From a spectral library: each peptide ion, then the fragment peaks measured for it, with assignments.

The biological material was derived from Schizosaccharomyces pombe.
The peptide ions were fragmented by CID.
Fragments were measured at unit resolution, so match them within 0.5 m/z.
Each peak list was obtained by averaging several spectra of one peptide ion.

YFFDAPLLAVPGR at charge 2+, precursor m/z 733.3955
283.20 6 a2
311.20 8
329.20 65 y3
410.30 4 y4-H2O
428.30 49 y4
497.30 4
499.30 28 y5
555.10 4
568.40 5
573.30 6 b4
578.40 6 y11++
599.30 4
612.40 8 y6
616.30 7 a5
626.20 6 b5-H2O
644.30 29 b5
645.30 4 b5 isotope
670.40 3
674.60 5
676.60 4
680.60 5
697.70 7
698.30 9
702.70 5
705.40 4
706.70 15
707.70 6
710.70 4
712.40 8
715.40 12
716.00 6
718.80 7
721.10 10
721.90 7
723.50 8
724.50 11 prec-H2O++
822.50 89 y8
823.60 8 y8 isotope
850.50 4
854.40 5 b7
878.30 5
882.50 3
891.40 4
892.10 3
893.50 16 y9
895.30 4
909.70 5
921.50 5
934.50 4
949.40 8 b8-H2O
955.90 5
967.40 18 b8
968.50 4 b8 isotope
978.20 4
1008.60 15 y10
1020.40 8
1038.40 50 b9
1039.50 6 b9 isotope
1048.50 6
1119.50 9 b10-H2O
1137.50 100 b10
1138.50 13 b10 isotope
1155.60 26 y11
1156.60 4 y11 isotope
Confidence: almost certain

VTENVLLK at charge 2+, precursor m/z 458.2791
147.10 2 y1
173.20 7 a2
180.10 2
201.10 14 b2
249.10 4
260.20 7 y2
261.20 2
272.20 5
273.30 3
312.20 4 b3-H2O
327.30 3
373.40 4 y3
406.30 3
407.10 2
408.70 7
412.50 3
413.70 2
416.30 3
422.10 4
426.30 3
427.30 2
430.30 2
435.70 5
437.60 3
439.90 15
440.90 3
443.10 3
444.20 2 b4
445.60 3
446.70 2
449.30 100 prec-H2O++
449.90 13
451.60 2
472.30 4 y4
518.70 2
526.40 3
543.40 2 b5
548.70 4
549.20 5
552.20 4
553.20 2
557.20 4
561.70 11
571.60 4
572.40 2
586.40 13 y5
630.30 4
638.30 2 b6-H2O
639.40 3 b6-NH3
642.30 4
654.40 10
655.50 5
656.40 4 b6
672.30 4
713.70 4
715.40 85 y6
716.50 9 y6 isotope
751.40 3 b7-H2O
752.20 4
769.40 5 b7
798.50 2 y7-H2O
816.50 21 y7
817.50 3 y7 isotope
826.40 5
Confidence: almost certain

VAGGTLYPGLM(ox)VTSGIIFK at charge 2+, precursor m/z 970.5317
382.20 2
407.40 2 y3
481.30 6 b6-H2O
530.90 2
545.30 3
577.40 2 y5
599.20 2
600.40 2
616.40 2
617.30 2
626.40 5
627.50 3
639.90 2 y12++
644.40 31 b7-H2O
645.30 7
662.40 9 b7
673.30 4
674.10 4
721.90 4
765.70 3
798.40 2 b9-H2O
848.00 2
864.40 3 y8
876.60 3
885.50 3 y17++
890.70 2
896.20 2
907.30 2
911.30 4
917.90 3
929.30 3
930.50 2
934.70 2
935.60 7
939.30 3
941.20 3
944.50 4
949.20 3
950.40 2
952.60 11
953.50 6
957.60 4
962.00 2
1011.80 4
1124.80 3
1157.80 3
1160.50 3
1163.30 2
1181.50 2
1214.70 6
1215.70 3
1260.70 3 y12-H2O
1266.40 2
1278.70 100 y12
1279.70 38 y12 isotope
1313.50 5
1406.60 4
1441.70 18 y13
1442.80 10 y13 isotope
1516.00 3
1533.80 3 b16
1554.70 3
1555.90 3
1646.80 2 b17
Confidence: almost certain

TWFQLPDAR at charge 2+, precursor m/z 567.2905
246.20 19 y2
252.00 8
260.10 11 a2
288.10 35 b2
289.20 7
343.20 7 y3-H2O
365.00 5
383.20 5
423.80 5
435.20 10 b3
458.20 52 y4
459.20 5 y4 isotope
497.00 16
497.50 7
501.40 13
502.60 7
510.00 4
516.70 6 y8++
521.40 5
531.10 8
532.20 5
533.40 5
534.60 5
535.40 10
536.00 8
540.40 19
541.40 6
545.60 16
548.60 15
552.00 6
555.10 12
557.60 24
558.30 68 prec-H2O++
558.90 21
560.00 5
638.40 34
639.50 8
649.40 5
651.60 11
655.90 6
656.70 5
658.20 11
659.20 8
676.30 30 b5
677.70 14
678.50 8
679.70 6
694.20 8
697.10 5
699.40 34 y6
700.30 5 y6 isotope
705.60 5
706.30 14
707.40 6
743.10 5
751.40 19
752.40 5
756.70 16
846.40 100 y7
847.50 17 y7 isotope
864.50 18
865.50 9
879.50 7
888.40 5 b7
Confidence: almost certain

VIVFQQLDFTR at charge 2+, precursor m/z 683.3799
213.20 11 b2
276.20 17 y2
312.30 11 b3
423.30 48 y3
454.40 11 y7++
523.50 12
527.90 16 y8++
538.30 69 y4
547.40 10
568.50 15
569.20 12
577.40 70 y9++
587.40 14 b5
610.00 10
616.30 10
617.10 11
630.30 14
632.90 11
633.60 13
634.70 11
638.10 14
641.40 11
644.20 13
647.40 96
648.50 23
649.20 15
651.40 56 y5
652.40 18 y5 isotope
655.40 11
656.50 24
657.80 19
661.40 15
662.30 19
664.40 24
665.10 40
666.50 14
668.20 17
670.00 18
671.20 18
673.00 26
674.60 65 prec-H2O++
715.40 17 b6
770.60 12
779.50 61 y6
780.50 14 y6 isotope
811.60 12
828.50 40 b7
829.50 16 b7 isotope
835.10 11
865.00 19
889.40 12 y7-H2O
890.50 16
907.40 56 y7
908.50 16 y7 isotope
943.50 27 b8
944.50 13 b8 isotope
1054.40 100 y8
1055.60 28 y8 isotope
1090.40 21 b9
1091.40 13 b9 isotope
1094.60 18
1153.50 77 y9
1154.60 24 y9 isotope
1191.70 13 b10
Confidence: almost certain